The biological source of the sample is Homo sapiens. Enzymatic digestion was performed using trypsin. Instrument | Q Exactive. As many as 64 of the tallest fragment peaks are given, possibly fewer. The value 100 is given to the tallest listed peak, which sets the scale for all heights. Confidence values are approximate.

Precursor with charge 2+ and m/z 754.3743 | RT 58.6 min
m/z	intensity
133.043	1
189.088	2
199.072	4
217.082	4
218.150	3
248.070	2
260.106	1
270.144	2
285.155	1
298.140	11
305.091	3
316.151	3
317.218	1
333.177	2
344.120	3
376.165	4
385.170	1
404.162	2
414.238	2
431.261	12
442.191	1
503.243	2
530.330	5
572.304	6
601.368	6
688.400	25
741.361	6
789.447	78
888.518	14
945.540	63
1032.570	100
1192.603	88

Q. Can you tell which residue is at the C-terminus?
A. Lysine (K)

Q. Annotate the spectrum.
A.
* 218.15 = y2
* 317.22 = y3
* 431.26 = y4
* 530.33 = y5
* 601.37 = y6
* 688.40 = y7
* 789.45 = y8
* 888.52 = y9
* 945.54 = y10
* 1032.57 = y11
* 1192.60 = y12
* 217.08 = b2
* 316.15 = b3
* 414.24 = y4-17
* 199.07 = b2-18
* 298.14 = b3-18
* 189.09 = a2
* 248.07 = internal-C(cam)S
* 260.11 = internal-VC(cam)
* 285.16 = internal-AVN
* 305.09 = internal-C(cam)SG
* 404.16 = internal-VC(cam)SG
* 133.04 = C(cam) immonium

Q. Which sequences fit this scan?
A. DTVC(cam)SGVTSAVNVAK
P(correct): 0.99

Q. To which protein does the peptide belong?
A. Perilipin-4 (PLIN4, Q96Q06), residues 533 to 547.

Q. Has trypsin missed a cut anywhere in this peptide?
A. No, none.

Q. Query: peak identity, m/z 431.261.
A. At m/z 431.261: y4, corresponding to the last 4 residues (NVAK), charge 1+.